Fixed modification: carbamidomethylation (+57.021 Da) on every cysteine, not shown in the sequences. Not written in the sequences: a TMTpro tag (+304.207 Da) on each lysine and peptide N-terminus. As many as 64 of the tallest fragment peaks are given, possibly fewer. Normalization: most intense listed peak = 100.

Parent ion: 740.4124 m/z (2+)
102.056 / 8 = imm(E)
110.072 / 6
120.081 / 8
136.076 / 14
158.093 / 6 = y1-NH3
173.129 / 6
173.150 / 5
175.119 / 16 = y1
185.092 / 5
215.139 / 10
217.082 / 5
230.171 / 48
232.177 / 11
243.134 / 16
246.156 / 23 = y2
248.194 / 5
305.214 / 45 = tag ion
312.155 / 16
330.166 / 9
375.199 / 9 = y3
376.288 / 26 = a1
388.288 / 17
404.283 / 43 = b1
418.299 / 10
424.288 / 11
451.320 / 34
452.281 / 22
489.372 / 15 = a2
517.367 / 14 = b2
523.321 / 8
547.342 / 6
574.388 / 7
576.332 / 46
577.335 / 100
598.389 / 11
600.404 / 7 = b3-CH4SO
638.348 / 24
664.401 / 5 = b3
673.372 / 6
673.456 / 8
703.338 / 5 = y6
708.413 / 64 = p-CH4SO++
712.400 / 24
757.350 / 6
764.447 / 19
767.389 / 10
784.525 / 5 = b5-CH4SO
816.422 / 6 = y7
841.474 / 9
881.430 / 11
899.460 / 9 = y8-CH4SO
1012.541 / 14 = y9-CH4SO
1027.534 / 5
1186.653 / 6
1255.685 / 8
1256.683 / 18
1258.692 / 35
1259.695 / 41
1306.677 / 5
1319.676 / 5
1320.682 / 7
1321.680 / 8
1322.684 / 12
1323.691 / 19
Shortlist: {"VIM[Oxidation]LAQEEAR": 0.99}
Monoisotopic mass: 1478.8088 Da
Error: +1.0 ppm
Share of listed intensity explained: 31%
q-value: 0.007
Order taken from the database: A5-E7

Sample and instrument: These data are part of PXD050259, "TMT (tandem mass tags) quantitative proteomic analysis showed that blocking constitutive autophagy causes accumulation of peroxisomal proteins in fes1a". The sample was obtained from Arabidopsis thaliana. Sample details: material: seedlings; medium: MS solid medium. Protein cleavage by trypsin. Tandem mass spectra were obtained on Q Exactive HF by means of HCD fragmentation.